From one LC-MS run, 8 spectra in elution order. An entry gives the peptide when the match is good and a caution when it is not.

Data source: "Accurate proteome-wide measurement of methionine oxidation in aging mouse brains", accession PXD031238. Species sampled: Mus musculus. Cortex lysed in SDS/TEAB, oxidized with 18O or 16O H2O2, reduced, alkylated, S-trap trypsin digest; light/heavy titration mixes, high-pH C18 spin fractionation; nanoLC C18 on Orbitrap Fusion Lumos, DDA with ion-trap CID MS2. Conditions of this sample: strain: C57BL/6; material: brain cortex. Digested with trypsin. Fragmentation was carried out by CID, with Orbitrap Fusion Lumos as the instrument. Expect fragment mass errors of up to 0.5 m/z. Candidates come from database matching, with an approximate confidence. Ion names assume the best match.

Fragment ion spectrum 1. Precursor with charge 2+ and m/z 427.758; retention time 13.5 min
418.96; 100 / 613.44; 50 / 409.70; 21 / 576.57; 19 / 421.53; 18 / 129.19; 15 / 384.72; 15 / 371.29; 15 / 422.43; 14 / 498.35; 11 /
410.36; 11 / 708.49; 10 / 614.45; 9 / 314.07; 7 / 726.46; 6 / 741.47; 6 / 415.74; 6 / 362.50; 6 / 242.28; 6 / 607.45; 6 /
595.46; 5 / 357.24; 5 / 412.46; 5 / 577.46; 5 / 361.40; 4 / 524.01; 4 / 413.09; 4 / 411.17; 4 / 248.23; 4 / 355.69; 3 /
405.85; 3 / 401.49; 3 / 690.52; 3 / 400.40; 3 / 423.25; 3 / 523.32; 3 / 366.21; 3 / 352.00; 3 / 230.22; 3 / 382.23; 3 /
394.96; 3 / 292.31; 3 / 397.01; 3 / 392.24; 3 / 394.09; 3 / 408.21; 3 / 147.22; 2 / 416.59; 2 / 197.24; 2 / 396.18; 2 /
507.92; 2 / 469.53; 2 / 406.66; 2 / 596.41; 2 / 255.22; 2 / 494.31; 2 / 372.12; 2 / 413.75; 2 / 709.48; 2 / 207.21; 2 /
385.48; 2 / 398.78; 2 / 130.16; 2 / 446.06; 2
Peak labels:
147.22 → y1 +K
248.23 → y2 +T
361.40 → y3 +I
498.35 → y4 +H
613.44 → y5 +D
741.47 → y6 +K
371.29 → y6²⁺
242.28 → b2 +IK
357.24 → b3 +D
494.31 → b4 +H
607.45 → b5 +I
708.49 → b6 +T
129.19 → y1-H2O
230.22 → y2-H2O
595.46 → y5-H2O
690.52 → b6-H2O
418.96 → p-H2O²⁺
614.45 → y5 13C
709.48 → b6 13C
Sequence: IKDHITK
Chance of being right: 99%

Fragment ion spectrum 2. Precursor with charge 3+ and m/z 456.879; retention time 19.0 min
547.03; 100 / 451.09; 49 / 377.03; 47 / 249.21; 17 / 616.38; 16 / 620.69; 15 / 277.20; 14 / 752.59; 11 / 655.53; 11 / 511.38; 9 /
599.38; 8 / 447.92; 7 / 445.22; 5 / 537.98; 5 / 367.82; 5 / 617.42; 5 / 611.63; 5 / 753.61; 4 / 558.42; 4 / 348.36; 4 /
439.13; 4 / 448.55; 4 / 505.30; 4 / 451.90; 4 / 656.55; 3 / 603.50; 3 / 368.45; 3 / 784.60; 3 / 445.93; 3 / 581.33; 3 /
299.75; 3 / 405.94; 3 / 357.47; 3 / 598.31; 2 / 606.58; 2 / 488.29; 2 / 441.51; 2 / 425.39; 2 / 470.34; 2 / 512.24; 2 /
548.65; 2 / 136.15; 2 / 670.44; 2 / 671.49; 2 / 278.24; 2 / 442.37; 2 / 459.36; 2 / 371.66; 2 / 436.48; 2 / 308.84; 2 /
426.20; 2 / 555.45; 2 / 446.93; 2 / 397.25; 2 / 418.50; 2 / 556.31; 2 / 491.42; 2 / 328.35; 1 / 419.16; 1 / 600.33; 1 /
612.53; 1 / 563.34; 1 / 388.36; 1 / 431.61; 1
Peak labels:
488.29 → y4
616.38 → y5 +Q
620.69 → y10²⁺
377.03 → b6²⁺
470.34 → y4-H2O
451.09 → p-H2O³⁺
617.42 → y5 13C
Sequence: EEPCFFQVNQK
Chance of being right: 85%

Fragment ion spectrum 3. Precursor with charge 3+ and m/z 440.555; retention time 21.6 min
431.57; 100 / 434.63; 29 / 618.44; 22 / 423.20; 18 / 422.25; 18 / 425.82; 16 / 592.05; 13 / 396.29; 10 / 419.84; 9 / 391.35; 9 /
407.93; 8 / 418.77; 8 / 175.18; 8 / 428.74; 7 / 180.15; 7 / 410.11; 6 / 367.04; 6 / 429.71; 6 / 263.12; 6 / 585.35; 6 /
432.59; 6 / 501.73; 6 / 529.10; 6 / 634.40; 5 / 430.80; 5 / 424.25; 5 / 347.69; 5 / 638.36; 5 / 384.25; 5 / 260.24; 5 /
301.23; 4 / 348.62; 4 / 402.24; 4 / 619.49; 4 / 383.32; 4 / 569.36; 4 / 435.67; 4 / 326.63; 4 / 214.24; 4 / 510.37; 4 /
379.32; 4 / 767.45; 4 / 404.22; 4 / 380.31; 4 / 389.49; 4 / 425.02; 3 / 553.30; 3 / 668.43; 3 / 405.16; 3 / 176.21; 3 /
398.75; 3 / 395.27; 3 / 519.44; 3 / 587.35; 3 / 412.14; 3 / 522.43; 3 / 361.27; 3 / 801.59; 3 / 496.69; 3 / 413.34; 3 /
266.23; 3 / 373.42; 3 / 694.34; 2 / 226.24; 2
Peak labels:
175.18 → y1 +R
391.35 → y3 +LC
519.44 → y4 +K
634.40 → y5 +D
592.05 → y10²⁺
301.23 → b2 +HY
587.35 → b5 +QGT
434.63 → p-H2O³⁺
Sequence: HYQGTVDKLCR
Chance of being right: 90%

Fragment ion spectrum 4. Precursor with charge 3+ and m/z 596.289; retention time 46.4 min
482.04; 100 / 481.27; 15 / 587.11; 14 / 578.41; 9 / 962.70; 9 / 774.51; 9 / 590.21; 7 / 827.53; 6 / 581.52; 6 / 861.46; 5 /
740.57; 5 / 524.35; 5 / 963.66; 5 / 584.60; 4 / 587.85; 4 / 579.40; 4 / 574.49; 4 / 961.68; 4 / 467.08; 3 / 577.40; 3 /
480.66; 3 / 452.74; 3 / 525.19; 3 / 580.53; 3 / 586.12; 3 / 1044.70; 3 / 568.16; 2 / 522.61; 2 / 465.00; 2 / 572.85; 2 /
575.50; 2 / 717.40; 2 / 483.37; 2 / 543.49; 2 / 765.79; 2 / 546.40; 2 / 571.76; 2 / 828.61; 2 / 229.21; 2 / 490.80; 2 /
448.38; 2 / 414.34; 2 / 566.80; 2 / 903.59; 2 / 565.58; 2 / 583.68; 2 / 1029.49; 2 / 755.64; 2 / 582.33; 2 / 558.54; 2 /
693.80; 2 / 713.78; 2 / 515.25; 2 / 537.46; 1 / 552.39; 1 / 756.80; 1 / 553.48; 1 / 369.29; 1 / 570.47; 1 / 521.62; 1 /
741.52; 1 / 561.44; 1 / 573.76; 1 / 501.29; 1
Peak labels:
577.40 → y5
740.57 → y6 +Y
827.53 → y7 +S
586.12 → y10²⁺ +EDV
861.46 → b8
524.35 → b10²⁺ +VS
741.52 → y6 13C
828.61 → y7 13C
Sequence: VGAQNFEDVSYESTLK
Chance of being right: 90%

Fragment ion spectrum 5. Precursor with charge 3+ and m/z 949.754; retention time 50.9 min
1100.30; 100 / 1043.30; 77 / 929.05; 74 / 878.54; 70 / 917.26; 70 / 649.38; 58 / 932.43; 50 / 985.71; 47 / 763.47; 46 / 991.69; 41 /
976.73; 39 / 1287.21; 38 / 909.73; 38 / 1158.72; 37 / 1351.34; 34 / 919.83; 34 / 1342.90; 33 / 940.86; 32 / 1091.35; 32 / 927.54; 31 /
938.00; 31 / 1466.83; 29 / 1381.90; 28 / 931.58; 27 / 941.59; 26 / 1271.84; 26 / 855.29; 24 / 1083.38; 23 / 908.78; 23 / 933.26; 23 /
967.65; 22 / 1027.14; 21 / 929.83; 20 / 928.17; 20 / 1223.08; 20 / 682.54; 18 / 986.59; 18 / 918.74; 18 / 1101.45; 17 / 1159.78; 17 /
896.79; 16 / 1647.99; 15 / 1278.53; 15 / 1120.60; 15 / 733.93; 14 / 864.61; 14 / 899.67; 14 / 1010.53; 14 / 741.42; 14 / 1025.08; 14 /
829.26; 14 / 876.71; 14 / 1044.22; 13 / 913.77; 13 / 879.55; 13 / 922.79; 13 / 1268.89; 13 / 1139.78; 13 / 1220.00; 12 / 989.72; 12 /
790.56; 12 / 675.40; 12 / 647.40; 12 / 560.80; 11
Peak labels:
647.40 → y5
876.71 → y7 +DN
989.72 → y8 +L
1466.83 → y13
790.56 → y14²⁺ +L
855.29 → y15²⁺ +E
919.83 → y16²⁺ +E
1027.14 → y19²⁺ +GGT
909.73 → b10
1010.53 → b11 +T
1139.78 → b12 +E
1268.89 → b13 +E
1381.90 → b14 +L
1223.08 → b24²⁺
1287.21 → b25²⁺ +Q
1351.34 → b26²⁺ +Q
733.93 → y13²⁺ or b15-H2O²⁺
Sequence: ASHLGSELGGTEELCCAAELDNPM[+15.9949]QQK
Chance of being right: 90%

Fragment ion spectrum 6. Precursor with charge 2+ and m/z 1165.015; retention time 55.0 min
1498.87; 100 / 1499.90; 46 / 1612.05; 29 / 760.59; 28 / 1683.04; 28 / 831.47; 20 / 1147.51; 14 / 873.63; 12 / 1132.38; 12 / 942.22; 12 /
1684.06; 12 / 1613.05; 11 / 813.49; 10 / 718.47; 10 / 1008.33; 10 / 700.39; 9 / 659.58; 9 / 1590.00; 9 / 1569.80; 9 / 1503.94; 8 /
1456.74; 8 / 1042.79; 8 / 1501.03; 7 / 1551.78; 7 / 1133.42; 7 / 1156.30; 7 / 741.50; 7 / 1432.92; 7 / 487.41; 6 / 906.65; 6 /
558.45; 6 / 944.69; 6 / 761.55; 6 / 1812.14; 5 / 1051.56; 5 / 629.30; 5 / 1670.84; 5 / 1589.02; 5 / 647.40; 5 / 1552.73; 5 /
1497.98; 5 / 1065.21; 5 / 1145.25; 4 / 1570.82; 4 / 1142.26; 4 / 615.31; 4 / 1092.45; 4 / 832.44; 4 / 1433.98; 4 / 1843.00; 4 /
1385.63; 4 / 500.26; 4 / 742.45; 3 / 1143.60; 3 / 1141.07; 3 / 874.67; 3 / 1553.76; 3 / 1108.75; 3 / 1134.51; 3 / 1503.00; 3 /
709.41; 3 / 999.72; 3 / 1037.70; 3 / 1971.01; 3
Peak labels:
487.41 → y4
558.45 → y5 +A
659.58 → y6 +T
760.59 → y7 +T
873.63 → y8 +L
944.69 → y9 +A
1498.87 → y14
1612.05 → y15 +I
1683.04 → y16 +A
1812.14 → y17 +E
942.22 → y18²⁺ +A
999.72 → y19²⁺ +D
647.40 → b6
718.47 → b7 +A
831.47 → b8 +I
1385.63 → b13
1456.74 → b14 +A
1569.80 → b15 +L
1670.84 → b16 +T
1843.00 → b18 +TA
1971.01 → b19 +Q
500.26 → b5-H2O
629.30 → b6-H2O
700.39 → b7-H2O
813.49 → b8-H2O
1551.78 → b15-H2O
1156.30 → p-H2O²⁺
761.55 → y7 13C
832.44 → b8 13C
874.67 → y8 13C
1499.90 → y14 13C
1570.82 → b15 13C
1613.05 → y15 13C
1684.06 → y16 13C
Sequence: TDDDAEAICSM[+15.9949]CNALTTAQIVK
Chance of being right: 90%

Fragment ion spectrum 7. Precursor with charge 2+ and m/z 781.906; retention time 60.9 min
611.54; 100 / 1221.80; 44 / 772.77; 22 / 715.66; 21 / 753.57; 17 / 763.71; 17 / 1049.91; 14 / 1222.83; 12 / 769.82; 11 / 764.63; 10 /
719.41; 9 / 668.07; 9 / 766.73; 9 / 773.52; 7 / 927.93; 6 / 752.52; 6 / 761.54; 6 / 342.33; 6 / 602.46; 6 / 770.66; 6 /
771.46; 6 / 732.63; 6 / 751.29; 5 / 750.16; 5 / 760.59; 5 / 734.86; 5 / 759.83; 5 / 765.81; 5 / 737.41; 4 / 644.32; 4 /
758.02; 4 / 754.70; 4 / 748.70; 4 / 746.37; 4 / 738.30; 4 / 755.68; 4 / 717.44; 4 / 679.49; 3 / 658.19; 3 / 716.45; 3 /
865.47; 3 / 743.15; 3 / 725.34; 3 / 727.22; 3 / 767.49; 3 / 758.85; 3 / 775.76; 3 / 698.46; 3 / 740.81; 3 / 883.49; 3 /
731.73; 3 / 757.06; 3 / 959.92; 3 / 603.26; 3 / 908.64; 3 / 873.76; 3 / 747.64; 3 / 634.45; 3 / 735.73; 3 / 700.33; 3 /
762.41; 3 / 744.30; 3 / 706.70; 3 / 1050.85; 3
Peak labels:
865.47 → y7
1221.80 → y11
611.54 → y11²⁺
668.07 → y12²⁺ +I
342.33 → b3 +DLI
698.46 → b7
715.66 → y13-H2O²⁺
772.77 → p-H2O²⁺
1222.83 → y11 13C
Sequence: DLIPTGTYIEDVAR
Chance of being right: 60%

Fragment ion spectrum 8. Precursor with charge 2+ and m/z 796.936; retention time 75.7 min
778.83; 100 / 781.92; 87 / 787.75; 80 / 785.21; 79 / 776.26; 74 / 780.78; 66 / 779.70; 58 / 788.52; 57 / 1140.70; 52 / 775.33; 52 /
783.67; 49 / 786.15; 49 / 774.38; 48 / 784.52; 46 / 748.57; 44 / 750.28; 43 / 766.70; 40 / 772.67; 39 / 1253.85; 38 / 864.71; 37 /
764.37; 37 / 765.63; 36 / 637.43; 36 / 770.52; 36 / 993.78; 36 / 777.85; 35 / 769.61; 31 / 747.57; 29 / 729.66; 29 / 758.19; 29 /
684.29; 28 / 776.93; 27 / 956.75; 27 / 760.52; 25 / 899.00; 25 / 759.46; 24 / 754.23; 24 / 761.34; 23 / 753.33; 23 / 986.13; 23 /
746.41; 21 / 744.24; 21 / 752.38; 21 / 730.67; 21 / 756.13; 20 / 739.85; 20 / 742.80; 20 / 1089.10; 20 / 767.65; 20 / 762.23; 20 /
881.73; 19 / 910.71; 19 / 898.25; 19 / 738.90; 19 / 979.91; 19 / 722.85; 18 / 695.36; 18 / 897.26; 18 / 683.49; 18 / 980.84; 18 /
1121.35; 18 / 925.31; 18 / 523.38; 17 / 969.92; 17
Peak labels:
523.38 → y4
637.43 → y5 +N
750.28 → y6 +I
864.71 → y7 +N
993.78 → y8 +E
1140.70 → y9 +F
1253.85 → y10 +I
684.29 → y11²⁺ +I
729.66 → b6
956.75 → b8 +NI
Sequence: LLIIFENINDNFK
Chance of being right: 99%